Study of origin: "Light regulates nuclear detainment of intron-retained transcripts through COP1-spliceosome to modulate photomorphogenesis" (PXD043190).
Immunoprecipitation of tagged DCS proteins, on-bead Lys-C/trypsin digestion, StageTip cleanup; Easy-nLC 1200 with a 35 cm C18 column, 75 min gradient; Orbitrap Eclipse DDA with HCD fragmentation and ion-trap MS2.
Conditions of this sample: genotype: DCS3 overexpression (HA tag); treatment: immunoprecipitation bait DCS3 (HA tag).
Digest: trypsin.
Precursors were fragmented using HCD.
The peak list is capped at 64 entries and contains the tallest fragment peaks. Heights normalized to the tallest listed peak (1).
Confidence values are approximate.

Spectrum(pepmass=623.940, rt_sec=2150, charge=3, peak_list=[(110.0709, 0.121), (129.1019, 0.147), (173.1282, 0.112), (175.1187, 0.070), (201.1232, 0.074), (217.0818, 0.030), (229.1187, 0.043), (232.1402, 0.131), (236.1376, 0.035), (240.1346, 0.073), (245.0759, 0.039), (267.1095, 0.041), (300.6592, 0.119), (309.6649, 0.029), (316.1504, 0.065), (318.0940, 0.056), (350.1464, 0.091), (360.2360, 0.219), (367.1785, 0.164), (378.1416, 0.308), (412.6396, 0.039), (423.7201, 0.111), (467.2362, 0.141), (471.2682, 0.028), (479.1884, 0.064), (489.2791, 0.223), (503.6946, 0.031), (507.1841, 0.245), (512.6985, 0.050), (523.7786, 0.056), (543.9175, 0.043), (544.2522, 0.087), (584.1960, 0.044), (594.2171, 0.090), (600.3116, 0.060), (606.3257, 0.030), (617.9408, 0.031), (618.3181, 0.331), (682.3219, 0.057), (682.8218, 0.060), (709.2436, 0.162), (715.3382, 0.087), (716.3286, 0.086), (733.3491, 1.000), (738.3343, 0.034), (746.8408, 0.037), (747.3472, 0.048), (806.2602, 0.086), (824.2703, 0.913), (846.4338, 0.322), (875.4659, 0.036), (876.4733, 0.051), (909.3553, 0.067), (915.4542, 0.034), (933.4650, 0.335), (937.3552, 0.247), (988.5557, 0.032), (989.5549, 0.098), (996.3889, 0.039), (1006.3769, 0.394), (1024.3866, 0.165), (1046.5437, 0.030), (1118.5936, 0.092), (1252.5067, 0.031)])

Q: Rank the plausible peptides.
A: [-17.0265]-QEHESDDLSIDEEKGR
Match probability: 0.99
Other contenders: nothing close

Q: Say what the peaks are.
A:
110.07	imm(H)
173.13	internal-LS-28
175.12	y1
201.12	internal-LS
217.08	internal-ES
229.12	internal-DL
232.14	y2
236.14	y4-18^2
245.08	internal-DE
267.11	internal-EH
300.66	y5-18^2
309.66	y5^2
316.15	internal-DLS
318.09	internal-SDD
350.15	a3
360.24	y3
367.18	y6^2
378.14	b3
412.64	b7^2
423.72	y7^2
467.24	y8^2
471.27	y4-18
479.19	a4
489.28	y4
503.69	b9-18^2
507.18	b4
512.70	b9^2
523.78	y9^2
543.92	y14^3
594.22	b5
600.31	y5-18
617.94	precursor-18^3
618.32	y5
682.32	y12^2
682.82	y12^2 13C
709.24	b6
715.34	y6-18
716.33	y6-17
733.35	y6
738.33	y13-17^2
746.84	y13^2
747.35	y13^2 13C
806.26	b7-18
824.27	b7
846.43	y7
909.36	a8
915.45	y8-18
933.47	y8
937.36	b8
996.39	a9
1006.38	b9-18
1024.39	b9
1046.54	y9
1252.51	b11